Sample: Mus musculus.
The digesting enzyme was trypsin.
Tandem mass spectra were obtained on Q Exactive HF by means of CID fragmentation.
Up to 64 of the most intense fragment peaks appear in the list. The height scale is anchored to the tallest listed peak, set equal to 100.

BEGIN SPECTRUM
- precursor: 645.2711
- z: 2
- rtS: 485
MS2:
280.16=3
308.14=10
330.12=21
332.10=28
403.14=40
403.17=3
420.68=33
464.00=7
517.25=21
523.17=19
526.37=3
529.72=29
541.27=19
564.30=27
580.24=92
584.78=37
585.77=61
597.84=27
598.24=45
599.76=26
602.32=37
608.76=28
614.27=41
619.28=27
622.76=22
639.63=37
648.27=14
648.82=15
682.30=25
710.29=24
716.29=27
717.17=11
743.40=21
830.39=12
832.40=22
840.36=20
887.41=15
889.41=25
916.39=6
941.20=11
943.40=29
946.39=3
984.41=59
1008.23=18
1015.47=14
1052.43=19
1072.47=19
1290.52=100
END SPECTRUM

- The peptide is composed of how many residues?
  Residue count: 12.

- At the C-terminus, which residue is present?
  That is lysine (K).

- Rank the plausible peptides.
  (+57.02)-C(+57.02)GGAGHIASDC(+57.02)K 85%

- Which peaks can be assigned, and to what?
  332.10: b3, 403.14: b4, 580.24: y5, 710.29: b7, 830.39: y7, 887.41: y8, 1015.47: y10, 1072.47: y11

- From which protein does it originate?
  Splicing factor 1 (Sf1, Q64213), residues 282 to 293.

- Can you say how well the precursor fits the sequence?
  Calculated m/z 645.2717 implies an error of -0.9 ppm.

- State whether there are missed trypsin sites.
  No, none.

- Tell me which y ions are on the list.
  y5, y7, y8, y10 and y11.